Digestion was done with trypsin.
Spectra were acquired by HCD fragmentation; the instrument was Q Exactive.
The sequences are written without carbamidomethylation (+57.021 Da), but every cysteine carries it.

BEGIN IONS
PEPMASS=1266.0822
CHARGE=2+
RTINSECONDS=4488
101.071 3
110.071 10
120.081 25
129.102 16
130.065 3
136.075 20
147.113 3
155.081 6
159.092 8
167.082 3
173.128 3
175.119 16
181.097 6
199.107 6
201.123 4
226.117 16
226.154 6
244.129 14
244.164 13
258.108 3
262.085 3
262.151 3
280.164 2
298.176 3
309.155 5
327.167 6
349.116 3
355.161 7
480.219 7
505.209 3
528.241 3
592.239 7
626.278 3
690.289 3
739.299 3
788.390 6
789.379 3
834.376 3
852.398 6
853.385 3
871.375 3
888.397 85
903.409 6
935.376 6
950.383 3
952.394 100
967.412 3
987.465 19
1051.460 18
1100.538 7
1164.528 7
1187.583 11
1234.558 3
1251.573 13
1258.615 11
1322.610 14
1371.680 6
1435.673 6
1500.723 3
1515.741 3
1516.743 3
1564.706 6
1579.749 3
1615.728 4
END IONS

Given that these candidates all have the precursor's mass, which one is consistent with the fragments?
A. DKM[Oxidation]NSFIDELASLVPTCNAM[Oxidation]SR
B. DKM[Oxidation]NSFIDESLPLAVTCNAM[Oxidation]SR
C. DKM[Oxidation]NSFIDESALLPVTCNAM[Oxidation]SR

Answer: A

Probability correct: 0.99
Fragment matches: 175.119 = y_1 +R; 262.151 = y_2 +S; 480.219 = y_4 +AM[Oxidation]; 952.394 = y_8; 1051.460 = y_9 +V; 1164.528 = y_10 +L; 1251.573 = y_11 +S; 1322.610 = y_12 +A; 1435.673 = y_13 +L; 1564.706 = y_14 +E; 244.129 = b_2 +DK; 505.209 = b_4 +M[Oxidation]N; 592.239 = b_5 +S; 739.299 = b_6 +F; 852.398 = b_7 +I; 967.412 = b_8 +D; 1579.749 = b_14; 935.376 = y_8-17; 987.465 = y_9-64; 1100.538 = y_10-64; 1187.583 = y_11-64; 1234.558 = y_11-17; 1258.615 = y_12-64; 888.397 = y_16-17^2; 226.117 = b_2-18; 528.241 = b_5-64; 788.390 = b_7-64; 834.376 = b_7-18; 950.383 = b_8-17; 173.128 = internal SL-28; 181.097 = internal PT-18; 199.107 = internal PT; 201.123 = internal SL; 262.085 = internal M[Oxidation]N; 280.164 = internal VPT-18; 298.176 = internal VPT; 349.116 = internal M[Oxidation]NS; 120.081 = Imm-F